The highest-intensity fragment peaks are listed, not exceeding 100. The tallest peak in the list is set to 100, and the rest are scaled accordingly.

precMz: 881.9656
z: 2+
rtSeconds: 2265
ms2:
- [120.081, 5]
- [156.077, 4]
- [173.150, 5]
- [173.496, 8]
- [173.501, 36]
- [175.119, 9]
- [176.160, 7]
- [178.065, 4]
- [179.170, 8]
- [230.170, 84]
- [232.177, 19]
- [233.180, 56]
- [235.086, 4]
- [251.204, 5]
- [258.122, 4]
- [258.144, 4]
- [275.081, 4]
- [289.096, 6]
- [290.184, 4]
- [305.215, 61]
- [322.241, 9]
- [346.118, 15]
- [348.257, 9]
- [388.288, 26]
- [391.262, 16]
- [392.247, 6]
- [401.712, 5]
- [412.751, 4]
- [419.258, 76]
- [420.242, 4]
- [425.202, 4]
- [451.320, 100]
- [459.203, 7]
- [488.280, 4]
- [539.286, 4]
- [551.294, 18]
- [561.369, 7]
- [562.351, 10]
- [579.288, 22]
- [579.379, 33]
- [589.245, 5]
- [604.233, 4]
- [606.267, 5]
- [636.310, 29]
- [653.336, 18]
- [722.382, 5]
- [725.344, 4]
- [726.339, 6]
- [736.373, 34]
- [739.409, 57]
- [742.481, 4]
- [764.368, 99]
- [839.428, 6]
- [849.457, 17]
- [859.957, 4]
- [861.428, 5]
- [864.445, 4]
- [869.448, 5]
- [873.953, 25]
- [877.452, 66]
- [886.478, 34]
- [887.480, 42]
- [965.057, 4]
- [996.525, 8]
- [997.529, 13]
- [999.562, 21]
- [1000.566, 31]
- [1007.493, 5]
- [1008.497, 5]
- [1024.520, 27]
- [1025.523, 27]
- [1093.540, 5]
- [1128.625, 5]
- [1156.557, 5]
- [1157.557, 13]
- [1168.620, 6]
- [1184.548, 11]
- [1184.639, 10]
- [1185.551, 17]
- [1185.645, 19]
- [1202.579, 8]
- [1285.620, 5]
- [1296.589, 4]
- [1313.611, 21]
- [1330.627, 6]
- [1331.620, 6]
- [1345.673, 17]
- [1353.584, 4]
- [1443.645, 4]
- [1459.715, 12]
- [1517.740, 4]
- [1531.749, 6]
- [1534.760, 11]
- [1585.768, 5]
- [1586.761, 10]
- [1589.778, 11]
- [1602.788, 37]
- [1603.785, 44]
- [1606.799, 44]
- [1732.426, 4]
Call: (tmtpro)-NC(cam)GQLFC(cam)QK(tmtpro)
How sure: 99%
Elemental formula: C63[13C]14H125N17[15N]4O21S2; Calculated mass: 1761.9151 Da; Error: +0.9 ppm; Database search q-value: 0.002; Neutral mass: 1761.917 Da
Interpreted peaks:
y1	451.320
y2	579.379
y3	739.409
y4	886.478
y5	999.562
y7	1184.639
b1	419.258
b2	579.288
b3	636.310
b4	764.368
b5	877.452
b6	1024.520
b7	1184.548
y2-H2O	561.369
y2-NH3	562.351
y3-NH3	722.382
y4-NH3	869.448
b6-NH3	1007.493
a1	391.262
a2	551.294
a4	736.373
a5	849.457
a6	996.525
a7	1156.557
int C(cam)GQ	346.118
int C(cam)GQL	459.203
Imm-F	120.081
intact tag	305.215
b6-NH3+i	1008.497
b6+i	1025.523

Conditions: Species of origin: Rattus norvegicus. Sample conditions: material: whole brain. For digestion, trypsin was used. Fragmentation by HCD; spectra measured on Orbitrap Fusion.